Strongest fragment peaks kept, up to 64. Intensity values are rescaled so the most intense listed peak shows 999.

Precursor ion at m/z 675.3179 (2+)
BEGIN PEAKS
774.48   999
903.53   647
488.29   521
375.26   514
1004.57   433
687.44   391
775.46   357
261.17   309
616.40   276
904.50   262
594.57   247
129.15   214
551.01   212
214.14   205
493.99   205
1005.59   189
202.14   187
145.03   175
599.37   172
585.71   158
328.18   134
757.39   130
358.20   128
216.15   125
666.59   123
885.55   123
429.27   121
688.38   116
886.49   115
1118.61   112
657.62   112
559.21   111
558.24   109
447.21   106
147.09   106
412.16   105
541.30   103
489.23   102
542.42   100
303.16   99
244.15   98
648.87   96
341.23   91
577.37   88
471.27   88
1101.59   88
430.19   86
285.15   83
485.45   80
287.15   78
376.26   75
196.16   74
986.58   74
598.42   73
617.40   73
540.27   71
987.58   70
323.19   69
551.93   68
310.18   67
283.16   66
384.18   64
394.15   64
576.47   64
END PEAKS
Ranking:
* GSSNTESAQLNNK (confidence 99%)
Molecular formula: C52H88N18O24; Calculated mass: 1348.6219 Da; Matched intensity: 71%; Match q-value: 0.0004; Protein: Translation initiation factor IF-2 (infB, B8I6E7); Position in protein: 213-225; Species: Ruminiclostridium cellulolyticum; Measured neutral mass: 1348.621 Da; Order taken from the database: G1-S2
Assigned peaks: y1-H2O at 129.15 | b2 at 145.03 | y1 at 147.09 | b3-H2O at 214.14 | y2-NH3 at 244.15 | y2 at 261.17 | b4-H2O at 328.18 | y3-NH3 at 358.20 | y3 at 375.26 | y3 isotope at 376.26 | b5-H2O at 429.27 | b5 at 447.21 | y4-NH3 at 471.27 | y4 at 488.29 | y4 isotope at 489.23 | b6-H2O at 558.24 | b6-NH3 at 559.21 | b6 at 576.47 | y5-H2O at 598.42 | y5-NH3 at 599.37 | y5 at 616.40 | y5 isotope at 617.40 | precursor-H2O 2+ at 666.59 | y6 at 687.44 | y6 isotope at 688.38 | y7-NH3 at 757.39 | y7 at 774.48 | y7 isotope at 775.46 | y8 at 903.53 | y8 isotope at 904.50 | y9-H2O at 986.58 | y9 at 1004.57 | y9 isotope at 1005.59 | y10-NH3 at 1101.59 | y10 at 1118.61

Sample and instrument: Conditions of this sample: organism: Ruminiclostridium cellulolyticum + Desulfovibrio vulgaris + Methanospirillum hungatei + Methanosaeta concilii; strain: H10 + Hildenborough + JF-1 + GP6; material: cells (quad-culture cell pellet); medium: modified VM medium with 10 g/L cellulose. The protease used was trypsin. Spectra were acquired by HCD fragmentation; the instrument was LTQ Orbitrap Elite. The fragment scans are low resolution (about ±0.5 m/z).